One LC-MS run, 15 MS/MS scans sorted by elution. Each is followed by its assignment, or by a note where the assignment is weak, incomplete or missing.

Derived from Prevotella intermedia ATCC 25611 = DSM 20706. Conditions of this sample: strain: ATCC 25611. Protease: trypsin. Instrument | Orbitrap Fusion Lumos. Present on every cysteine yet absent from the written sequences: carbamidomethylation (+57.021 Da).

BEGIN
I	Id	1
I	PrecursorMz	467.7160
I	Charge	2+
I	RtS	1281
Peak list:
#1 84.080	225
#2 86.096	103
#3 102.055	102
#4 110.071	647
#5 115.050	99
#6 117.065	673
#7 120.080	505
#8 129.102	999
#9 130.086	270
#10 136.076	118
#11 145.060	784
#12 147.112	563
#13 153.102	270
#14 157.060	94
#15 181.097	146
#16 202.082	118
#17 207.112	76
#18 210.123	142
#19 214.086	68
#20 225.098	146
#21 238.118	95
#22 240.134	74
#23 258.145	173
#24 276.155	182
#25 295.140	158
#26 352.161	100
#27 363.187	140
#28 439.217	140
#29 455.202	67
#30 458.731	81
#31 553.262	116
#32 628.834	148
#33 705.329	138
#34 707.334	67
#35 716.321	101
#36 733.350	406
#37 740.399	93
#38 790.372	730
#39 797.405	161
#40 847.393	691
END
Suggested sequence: not identified

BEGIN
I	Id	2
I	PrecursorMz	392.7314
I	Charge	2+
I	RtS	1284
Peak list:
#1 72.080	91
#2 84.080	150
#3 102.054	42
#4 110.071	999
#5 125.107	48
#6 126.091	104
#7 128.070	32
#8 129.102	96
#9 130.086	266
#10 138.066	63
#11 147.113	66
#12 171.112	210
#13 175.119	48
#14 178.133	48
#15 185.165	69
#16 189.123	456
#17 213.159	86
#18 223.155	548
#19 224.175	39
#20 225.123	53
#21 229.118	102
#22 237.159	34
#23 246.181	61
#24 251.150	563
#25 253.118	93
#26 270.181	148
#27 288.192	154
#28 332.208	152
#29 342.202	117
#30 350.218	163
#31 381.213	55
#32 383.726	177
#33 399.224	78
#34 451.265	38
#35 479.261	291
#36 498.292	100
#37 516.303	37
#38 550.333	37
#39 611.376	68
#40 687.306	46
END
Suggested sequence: unassigned

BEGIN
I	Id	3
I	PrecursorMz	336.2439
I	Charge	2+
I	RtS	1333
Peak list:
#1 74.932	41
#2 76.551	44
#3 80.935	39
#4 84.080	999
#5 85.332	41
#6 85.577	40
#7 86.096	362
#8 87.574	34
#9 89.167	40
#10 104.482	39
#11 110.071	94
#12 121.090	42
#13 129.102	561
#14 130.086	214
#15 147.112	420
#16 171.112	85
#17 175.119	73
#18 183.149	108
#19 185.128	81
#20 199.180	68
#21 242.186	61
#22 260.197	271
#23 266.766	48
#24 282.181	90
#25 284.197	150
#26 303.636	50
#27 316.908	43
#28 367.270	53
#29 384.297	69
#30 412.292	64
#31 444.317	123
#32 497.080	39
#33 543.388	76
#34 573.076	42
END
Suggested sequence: no confident match

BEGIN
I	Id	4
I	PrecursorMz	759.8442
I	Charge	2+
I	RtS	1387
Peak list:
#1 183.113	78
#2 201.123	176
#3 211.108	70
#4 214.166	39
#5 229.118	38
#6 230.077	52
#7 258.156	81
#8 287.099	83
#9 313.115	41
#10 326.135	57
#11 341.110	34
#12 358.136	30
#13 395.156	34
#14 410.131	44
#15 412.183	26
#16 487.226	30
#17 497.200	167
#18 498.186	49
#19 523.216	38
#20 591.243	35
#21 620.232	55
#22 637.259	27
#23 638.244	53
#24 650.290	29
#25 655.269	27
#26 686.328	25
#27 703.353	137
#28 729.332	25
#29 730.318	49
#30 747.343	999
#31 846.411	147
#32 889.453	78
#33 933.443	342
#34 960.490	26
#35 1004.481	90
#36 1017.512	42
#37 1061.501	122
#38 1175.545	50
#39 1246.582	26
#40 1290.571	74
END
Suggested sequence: no peptide assigned

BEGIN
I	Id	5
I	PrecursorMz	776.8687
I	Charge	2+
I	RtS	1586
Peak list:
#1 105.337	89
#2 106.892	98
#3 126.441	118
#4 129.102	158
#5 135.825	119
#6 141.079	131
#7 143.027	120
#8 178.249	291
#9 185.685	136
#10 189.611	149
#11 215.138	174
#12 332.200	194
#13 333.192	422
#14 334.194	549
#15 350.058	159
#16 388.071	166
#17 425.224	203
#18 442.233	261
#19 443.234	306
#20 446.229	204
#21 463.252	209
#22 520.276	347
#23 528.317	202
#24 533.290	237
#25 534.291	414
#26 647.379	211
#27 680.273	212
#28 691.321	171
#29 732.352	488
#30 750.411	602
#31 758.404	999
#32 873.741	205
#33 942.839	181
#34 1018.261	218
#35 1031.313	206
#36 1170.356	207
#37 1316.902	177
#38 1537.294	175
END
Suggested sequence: VWKGRMNCMGWK 0.35
Peaks accounted for: y1-18 = 129.102; y2 = 333.192; b6 = 758.404

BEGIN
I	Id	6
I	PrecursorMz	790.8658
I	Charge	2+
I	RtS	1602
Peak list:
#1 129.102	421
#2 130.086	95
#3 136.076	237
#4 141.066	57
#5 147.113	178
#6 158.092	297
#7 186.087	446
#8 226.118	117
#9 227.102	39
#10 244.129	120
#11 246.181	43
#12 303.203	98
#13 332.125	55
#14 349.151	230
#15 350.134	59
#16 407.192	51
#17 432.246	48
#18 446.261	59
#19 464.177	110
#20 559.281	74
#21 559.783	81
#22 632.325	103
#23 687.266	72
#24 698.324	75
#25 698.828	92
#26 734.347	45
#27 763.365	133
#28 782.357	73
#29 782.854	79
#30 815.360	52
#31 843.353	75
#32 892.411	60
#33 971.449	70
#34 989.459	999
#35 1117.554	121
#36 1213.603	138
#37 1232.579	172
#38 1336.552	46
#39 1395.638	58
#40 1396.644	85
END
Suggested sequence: unidentified

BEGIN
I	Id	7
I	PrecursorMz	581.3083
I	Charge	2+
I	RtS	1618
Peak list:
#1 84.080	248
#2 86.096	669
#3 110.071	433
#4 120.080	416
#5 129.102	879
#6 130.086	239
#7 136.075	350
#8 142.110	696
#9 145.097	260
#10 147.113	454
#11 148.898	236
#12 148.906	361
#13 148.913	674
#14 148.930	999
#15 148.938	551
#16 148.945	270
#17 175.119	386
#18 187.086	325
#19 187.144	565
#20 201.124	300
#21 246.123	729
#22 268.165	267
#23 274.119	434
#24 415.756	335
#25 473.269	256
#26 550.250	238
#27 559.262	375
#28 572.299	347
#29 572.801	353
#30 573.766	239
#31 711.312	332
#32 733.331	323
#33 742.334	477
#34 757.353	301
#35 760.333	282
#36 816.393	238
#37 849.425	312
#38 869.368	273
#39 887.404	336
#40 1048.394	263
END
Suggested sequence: none found

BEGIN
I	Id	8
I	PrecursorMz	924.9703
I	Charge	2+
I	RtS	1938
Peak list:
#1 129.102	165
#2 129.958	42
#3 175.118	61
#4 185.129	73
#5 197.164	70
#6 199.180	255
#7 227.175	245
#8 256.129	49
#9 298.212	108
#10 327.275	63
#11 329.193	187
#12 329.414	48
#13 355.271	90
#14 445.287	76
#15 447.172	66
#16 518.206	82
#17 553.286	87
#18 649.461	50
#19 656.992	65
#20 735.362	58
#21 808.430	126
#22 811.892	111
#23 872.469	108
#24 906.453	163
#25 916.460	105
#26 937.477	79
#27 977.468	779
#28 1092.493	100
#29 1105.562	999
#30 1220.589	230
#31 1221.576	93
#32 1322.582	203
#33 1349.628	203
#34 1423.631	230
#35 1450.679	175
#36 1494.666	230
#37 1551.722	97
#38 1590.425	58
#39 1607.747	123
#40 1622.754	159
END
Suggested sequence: IIATTEDPAEAYEAARK 0.99
Error: -0.2 ppm
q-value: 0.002
Protein: Small ribosomal subunit protein uS14 (rpsN, A0A0H5B884)
Position in protein: 30-46
Peaks accounted for: y1-18 = 129.102; IA internal = 185.129; a2 = 199.180; b2 = 227.175; b3 = 298.212; y4 = 445.287; TTED internal = 447.172; y10^2 = 553.286; y7 = 808.430; y15^2 = 811.892; precursor-17^2 = 916.460; y8 = 937.477; y10 = 1105.562; y11 = 1220.589; y12 = 1349.628; y13 = 1450.679; y14 = 1551.722; y15 = 1622.754

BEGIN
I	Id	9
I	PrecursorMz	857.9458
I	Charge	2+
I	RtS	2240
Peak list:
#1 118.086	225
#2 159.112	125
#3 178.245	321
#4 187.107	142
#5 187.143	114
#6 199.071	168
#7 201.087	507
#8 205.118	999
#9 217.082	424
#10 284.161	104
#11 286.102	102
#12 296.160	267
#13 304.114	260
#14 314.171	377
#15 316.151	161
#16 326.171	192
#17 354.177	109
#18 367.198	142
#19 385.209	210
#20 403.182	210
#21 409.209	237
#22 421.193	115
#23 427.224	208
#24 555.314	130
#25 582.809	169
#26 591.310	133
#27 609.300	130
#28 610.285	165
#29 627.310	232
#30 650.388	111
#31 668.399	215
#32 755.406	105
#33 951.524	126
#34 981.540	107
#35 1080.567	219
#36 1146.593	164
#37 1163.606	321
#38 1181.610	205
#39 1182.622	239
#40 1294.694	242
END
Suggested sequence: unidentified

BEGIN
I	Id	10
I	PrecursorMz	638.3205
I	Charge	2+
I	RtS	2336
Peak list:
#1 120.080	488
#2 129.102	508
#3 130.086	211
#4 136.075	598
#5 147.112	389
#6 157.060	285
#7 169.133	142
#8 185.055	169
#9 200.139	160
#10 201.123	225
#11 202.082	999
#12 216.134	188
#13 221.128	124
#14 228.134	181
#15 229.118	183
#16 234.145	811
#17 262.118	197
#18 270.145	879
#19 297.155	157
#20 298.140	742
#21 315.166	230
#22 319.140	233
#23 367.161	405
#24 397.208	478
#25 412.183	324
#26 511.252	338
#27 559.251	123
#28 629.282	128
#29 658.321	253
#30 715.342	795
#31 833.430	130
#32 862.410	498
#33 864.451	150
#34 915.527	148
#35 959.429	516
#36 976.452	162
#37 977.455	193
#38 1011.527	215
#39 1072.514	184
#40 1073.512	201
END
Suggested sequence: unidentified

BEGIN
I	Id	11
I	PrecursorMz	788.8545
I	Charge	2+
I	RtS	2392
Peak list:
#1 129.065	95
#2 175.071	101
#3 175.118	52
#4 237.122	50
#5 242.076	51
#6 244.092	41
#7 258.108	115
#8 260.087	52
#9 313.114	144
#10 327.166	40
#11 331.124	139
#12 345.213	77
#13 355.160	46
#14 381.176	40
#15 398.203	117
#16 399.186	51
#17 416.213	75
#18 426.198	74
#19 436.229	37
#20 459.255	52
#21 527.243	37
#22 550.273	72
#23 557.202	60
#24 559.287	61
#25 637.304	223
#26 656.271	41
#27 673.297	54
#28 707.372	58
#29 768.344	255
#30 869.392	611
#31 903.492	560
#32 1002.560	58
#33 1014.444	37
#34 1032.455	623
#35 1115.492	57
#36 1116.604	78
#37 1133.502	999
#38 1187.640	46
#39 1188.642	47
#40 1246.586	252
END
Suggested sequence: not identified
Several fragments fit a peptide of similar m/z: AGEMANVPVTFNPTK, 2+, precursor 788.39. Ions: b2 = 129.065; b3 = 258.108; y3 = 345.213; y4 = 459.255; b7 = 673.297; y6 = 707.372; y8 = 903.492; y9 = 1002.560; y10 = 1116.604; y11 = 1187.640

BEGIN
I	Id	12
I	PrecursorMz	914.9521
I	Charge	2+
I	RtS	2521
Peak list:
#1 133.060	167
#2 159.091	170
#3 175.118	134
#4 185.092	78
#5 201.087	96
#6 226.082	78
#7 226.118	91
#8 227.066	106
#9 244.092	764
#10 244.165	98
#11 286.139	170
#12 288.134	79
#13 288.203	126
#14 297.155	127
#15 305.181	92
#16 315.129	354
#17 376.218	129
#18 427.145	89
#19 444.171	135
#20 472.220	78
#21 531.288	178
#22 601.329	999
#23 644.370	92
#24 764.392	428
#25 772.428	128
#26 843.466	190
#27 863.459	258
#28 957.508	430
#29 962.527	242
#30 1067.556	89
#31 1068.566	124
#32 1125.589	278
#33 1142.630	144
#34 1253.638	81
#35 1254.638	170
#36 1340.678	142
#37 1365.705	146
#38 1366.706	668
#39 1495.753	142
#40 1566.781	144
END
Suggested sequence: unidentified
Several fragments fit a peptide of similar m/z: TTTWSQYVVYPQATGK, 2+, precursor 915.46. Ions: y3 = 305.181; y4 = 376.218; y6 = 601.329; y7 = 764.392; y8 = 863.459; y9 = 962.527; y10 = 1125.589; y12 = 1340.678

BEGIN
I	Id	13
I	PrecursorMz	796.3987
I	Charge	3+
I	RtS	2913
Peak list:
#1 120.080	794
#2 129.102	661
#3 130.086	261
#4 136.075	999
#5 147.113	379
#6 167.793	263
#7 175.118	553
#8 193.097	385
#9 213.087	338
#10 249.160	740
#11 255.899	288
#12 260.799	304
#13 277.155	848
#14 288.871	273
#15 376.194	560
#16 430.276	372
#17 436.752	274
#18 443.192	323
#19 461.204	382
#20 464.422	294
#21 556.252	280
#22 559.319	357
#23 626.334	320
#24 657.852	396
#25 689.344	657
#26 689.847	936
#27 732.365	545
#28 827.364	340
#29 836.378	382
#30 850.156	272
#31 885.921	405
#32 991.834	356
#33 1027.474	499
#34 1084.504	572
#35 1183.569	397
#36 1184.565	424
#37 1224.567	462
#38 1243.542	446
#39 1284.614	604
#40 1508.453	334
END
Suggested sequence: no peptide assigned

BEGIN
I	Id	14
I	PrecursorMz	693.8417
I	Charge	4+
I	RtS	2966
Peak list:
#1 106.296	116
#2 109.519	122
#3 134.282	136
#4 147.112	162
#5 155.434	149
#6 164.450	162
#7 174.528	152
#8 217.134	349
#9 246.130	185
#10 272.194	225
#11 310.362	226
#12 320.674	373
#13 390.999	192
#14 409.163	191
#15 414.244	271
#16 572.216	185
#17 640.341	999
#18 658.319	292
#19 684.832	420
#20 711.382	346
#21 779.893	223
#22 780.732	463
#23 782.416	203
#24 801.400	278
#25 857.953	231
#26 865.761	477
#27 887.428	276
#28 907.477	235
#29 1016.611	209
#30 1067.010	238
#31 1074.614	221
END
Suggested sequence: none found

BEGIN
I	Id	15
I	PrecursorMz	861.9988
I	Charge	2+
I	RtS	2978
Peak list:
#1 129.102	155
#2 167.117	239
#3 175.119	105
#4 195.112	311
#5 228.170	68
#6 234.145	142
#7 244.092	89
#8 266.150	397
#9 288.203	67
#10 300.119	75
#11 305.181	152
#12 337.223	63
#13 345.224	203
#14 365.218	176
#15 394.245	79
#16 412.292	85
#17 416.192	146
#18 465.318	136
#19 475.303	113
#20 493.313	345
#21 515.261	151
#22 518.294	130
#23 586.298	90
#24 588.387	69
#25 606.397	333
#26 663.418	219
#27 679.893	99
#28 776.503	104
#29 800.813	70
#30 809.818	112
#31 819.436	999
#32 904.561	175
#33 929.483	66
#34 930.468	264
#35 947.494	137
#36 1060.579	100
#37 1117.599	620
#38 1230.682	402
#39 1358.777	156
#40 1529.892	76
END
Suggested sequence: no confident match